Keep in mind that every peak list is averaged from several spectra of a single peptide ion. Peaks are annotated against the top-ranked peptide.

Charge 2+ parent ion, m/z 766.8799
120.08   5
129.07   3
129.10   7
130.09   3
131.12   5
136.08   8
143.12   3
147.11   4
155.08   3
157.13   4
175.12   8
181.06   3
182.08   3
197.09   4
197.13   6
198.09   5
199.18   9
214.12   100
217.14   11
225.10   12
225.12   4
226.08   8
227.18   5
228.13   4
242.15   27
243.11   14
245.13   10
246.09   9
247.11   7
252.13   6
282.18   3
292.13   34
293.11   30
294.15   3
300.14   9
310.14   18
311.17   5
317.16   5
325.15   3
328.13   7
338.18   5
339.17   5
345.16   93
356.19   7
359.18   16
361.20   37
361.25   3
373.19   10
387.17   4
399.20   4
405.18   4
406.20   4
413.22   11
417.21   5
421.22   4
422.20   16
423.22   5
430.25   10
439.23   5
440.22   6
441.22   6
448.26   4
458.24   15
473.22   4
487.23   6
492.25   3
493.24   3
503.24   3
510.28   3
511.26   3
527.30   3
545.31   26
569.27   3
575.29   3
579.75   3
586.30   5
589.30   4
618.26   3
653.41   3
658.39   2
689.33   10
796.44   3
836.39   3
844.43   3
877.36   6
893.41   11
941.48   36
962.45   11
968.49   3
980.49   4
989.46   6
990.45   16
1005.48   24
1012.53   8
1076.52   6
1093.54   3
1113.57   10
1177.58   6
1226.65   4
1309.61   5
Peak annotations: 175.12 (y1 +R); 361.20 (y2 +W); 1005.48 (y8); 503.24 (y8 2+); 1076.52 (y9 +A); 1177.58 (y10 +T); 243.11 (b2 +QN); 356.19 (b3 +L); 844.43 (y7-CH4SO); 941.48 (y8-CH4SO); 1012.53 (y9-CH4SO); 1113.57 (y10-CH4SO); 1226.65 (y11-CH4SO); 225.10 (b2-H2O); 226.08 (b2-NH3); 338.18 (b3-H2O); 339.17 (b3-NH3); 439.23 (b4-H2O); 511.26 (b5-NH3)
Possible sequences:
- QNLTAPATM(ox)IDWR, 99%
Modifications: oxidation on M9
Calculated monoisotopic mass: 1531.7453 Da
Share of listed intensity explained: 21%
Protein's organism: Escherichia coli

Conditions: Sample organism: Escherichia coli. Fragmentation by HCD.